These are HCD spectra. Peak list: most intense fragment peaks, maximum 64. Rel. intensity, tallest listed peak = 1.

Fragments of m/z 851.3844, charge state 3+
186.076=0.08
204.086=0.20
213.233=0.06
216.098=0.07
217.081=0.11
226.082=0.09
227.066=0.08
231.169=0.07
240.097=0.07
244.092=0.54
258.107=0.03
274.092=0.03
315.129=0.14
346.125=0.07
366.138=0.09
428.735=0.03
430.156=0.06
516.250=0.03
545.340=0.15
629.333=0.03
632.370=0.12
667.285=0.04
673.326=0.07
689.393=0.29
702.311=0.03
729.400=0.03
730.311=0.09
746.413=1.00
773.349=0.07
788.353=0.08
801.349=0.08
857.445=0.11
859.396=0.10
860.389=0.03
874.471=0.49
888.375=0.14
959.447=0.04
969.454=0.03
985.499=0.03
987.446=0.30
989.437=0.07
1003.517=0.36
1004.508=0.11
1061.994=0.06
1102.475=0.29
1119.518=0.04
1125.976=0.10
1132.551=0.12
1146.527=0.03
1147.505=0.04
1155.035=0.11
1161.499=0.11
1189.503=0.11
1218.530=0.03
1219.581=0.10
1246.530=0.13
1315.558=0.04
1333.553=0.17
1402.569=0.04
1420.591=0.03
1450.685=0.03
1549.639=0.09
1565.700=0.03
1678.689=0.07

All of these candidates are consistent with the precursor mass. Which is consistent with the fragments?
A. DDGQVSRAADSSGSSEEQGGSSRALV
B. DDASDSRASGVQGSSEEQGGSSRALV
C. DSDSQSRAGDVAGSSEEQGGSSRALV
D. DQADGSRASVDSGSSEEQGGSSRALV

DQADGSRASVDSGSSEEQGGSSRALV, labeled D.

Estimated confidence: secure
Peak identities: 746.413 y8, 244.092 b2, 874.471 y9, 1003.517 y10, 987.446 b10, 689.393 y7, 1102.475 b11, 1333.553 b14, 545.340 y5, 888.375 b9, 315.129 b3, 1246.530 b13, 1132.551 y11, 632.370 y6, 1189.503 b12, 1155.035 y24²⁺, 857.445 y9-NH3, 217.081 internal SE, 1161.499 b24²⁺, 1125.976 b23²⁺, 1219.581 y12, 730.311 b7, 226.082 b2-H2O, 1549.639 b16, 227.066 b2-NH3, 801.349 b8, 1678.689 b17, 240.097 internal EQ-H2O, 231.169 y2, 773.349 a8, 673.326 y14-H2O²⁺, 346.125 internal SEE, 216.098 a2, 430.156 b4, 1061.994 y22²⁺, 667.285 b14²⁺, 1402.569 b15-H2O, 959.447 a10, 1315.558 b14-H2O, 1119.518 y23²⁺, 1218.530 a13, 1146.527 y24-NH3²⁺, 258.107 internal EQ, 428.735 y9-H2O²⁺, 702.311 a7, 1420.591 b15, 1565.700 y16, 985.499 y10-H2O, 1450.685 y15, 860.389 a9